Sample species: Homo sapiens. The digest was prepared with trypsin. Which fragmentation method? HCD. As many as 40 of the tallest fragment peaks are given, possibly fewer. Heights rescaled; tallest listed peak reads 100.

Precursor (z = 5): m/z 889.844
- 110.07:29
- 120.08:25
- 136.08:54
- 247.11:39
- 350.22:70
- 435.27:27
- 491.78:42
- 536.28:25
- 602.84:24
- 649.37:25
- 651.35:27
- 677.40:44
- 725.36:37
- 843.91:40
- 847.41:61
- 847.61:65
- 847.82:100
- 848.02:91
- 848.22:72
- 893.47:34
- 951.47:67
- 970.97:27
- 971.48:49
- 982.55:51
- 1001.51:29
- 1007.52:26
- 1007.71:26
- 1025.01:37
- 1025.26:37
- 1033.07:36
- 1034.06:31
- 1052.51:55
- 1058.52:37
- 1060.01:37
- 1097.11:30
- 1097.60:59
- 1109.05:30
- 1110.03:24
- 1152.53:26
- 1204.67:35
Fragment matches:
435.27: y3
677.40: y5
982.55: y8
491.78: y8^2
843.91: y14^2
951.47: y16^2
1058.52: y18^2
971.48: y26^3
350.22: b3
536.28: b5
649.37: b6
970.97: b18^2
1052.51: b19^2
1109.05: b20^2
847.41: b8-18
110.07: imm. H
120.08: imm. F
136.08: imm. Y
Rank 1: LVHADLSEFNMLYHGGGVYIIDVSQSVEHDHPHALEFLR
Certainty: 90%
Other candidates: none found
Mods: none
Elemental formula: C201H298N54O59S
Calculated monoisotopic mass: 4444.1699 Da
Bonds covered: 13 of 38
Source protein: Serine/threonine-protein kinase RIO1 (RIOK1, Q9BRS2)
Taxon: Homo sapiens
Measured neutral mass: 4444.184 Da
Order not shown by the fragments: L1-H3, A4-D5, S7-Y13, H14-V18, D22-V23, S24-Q25, S26-H31, P32-A34, L35-E36, F37-R39